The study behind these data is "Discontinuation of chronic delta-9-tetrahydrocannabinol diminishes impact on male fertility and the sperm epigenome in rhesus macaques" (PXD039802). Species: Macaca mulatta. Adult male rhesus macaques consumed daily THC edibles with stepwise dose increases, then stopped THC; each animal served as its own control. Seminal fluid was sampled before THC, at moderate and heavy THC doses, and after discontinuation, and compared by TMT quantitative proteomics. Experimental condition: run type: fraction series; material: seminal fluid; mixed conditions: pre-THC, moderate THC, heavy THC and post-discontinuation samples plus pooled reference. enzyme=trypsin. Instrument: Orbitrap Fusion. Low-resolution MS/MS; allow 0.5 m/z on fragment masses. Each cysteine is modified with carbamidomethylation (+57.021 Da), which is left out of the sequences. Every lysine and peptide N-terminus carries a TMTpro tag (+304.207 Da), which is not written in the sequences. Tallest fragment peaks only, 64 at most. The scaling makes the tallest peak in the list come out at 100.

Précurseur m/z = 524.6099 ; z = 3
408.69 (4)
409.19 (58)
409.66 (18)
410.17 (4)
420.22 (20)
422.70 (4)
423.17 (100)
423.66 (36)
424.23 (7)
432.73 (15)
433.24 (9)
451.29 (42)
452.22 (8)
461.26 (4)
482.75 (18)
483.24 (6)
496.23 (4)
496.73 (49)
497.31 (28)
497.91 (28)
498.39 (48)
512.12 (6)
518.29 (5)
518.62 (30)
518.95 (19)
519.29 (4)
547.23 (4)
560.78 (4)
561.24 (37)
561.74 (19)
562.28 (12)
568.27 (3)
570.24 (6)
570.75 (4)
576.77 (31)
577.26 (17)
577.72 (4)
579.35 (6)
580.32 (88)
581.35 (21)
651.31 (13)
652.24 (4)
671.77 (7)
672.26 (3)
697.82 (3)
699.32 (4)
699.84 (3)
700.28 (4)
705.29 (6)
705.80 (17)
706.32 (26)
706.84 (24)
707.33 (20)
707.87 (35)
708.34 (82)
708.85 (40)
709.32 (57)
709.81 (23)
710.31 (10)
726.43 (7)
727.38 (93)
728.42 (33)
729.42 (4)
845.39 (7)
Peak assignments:
451.29	y1 +K
580.32	y2 +E
727.38	y3 +F
432.73	y4++ +H
461.26	y5++ +G
576.77	y7++ +CA
420.22	b1 +D
651.31	b3 +CA
708.34	b4 +G
845.39	b5 +H
423.17	b5++
561.24	b7++ +FE
496.73	y6++ or b6++
518.62	prec-H2O+++
452.22	y1 isotope
581.35	y2 isotope
652.24	b3 isotope
728.42	y3 isotope
Proposed sequence: DCAGHFEK, 99%
Modified residues: only the fixed ones
Formula: C56[13C]14H108N14[15N]4O20S
Precursor mass error: +1.2 ppm
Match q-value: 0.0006
Observed mass: 1570.808 Da
Residues the ladder does not order: C2-A3